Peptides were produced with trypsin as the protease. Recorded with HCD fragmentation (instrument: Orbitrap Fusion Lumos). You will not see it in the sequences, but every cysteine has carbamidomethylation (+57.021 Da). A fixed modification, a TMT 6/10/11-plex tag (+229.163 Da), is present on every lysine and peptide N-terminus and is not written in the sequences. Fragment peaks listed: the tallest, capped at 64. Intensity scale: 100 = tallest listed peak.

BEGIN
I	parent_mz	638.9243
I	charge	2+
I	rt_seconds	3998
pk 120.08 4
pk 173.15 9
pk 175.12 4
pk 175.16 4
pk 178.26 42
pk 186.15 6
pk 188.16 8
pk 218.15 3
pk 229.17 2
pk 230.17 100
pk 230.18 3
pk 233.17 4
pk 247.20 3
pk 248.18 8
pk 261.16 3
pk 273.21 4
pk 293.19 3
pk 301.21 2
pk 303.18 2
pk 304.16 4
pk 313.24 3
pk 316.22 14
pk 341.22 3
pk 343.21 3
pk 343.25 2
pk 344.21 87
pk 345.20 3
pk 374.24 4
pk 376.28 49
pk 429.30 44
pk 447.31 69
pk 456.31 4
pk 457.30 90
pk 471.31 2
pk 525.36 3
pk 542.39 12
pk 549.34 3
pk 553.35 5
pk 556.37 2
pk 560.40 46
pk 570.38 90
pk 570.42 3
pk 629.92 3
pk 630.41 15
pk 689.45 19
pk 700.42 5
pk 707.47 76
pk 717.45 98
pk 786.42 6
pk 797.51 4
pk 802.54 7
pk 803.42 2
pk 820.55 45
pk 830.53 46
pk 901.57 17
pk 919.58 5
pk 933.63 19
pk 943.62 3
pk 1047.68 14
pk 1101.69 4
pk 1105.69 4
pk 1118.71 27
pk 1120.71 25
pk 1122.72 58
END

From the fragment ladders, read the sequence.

The neutral mass of the precursor (m/z 638.9243, 2+) is 1275.834 Da.

y ions: C-terminus first, starting mass water plus a proton (19.018):
y1 376.28: +357.26 = K(+229.16)
y2 447.31: +71.03 = A
y3 560.40: +113.09 = L/I
y4 707.47: +147.07 = F
y5 820.55: +113.08 = L/I
y6 933.63: +113.08 = L/I
Delta mass, final y ion to intact peptide (MH+): 343.21 = N with the terminal +229.16

In the b series, reading runs from the N-terminus and begins at a proton (1.007):
b1 344.21: +343.20 = N with the terminal +229.16
b2 457.30: +113.09 = L/I
b3 570.38: +113.08 = L/I
b4 717.45: +147.07 = F
b5 830.53: +113.08 = L/I
b6 901.57: +71.04 = A
Spacing between the final b ion and MH+ minus water: 357.26 = K(+229.16)

NLLFIAK matches; calculated mass 1275.832 Da. The mass differences alone cannot distinguish L from I.

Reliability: near certain
Annotation: 120.08 (imm. F) | 230.17 (intact tag) | 233.17 (internal LF-CO) | 261.16 (internal LF) | 316.22 (a1) | 344.21 (b1) | 374.24 (internal LLF) | 376.28 (y1) | 429.30 (a2) | 447.31 (y2) | 457.30 (b2) | 542.39 (a3) | 553.35 (b3-NH3) | 560.40 (y3) | 570.38 (b3) | 629.92 (prec-H2O 2+) | 630.41 (prec-NH3 2+) | 689.45 (y4-H2O) | 700.42 (b4-NH3) | 707.47 (y4) | 717.45 (b4) | 802.54 (a5) | 820.55 (y5) | 830.53 (b5) | 901.57 (b6) | 933.63 (y6)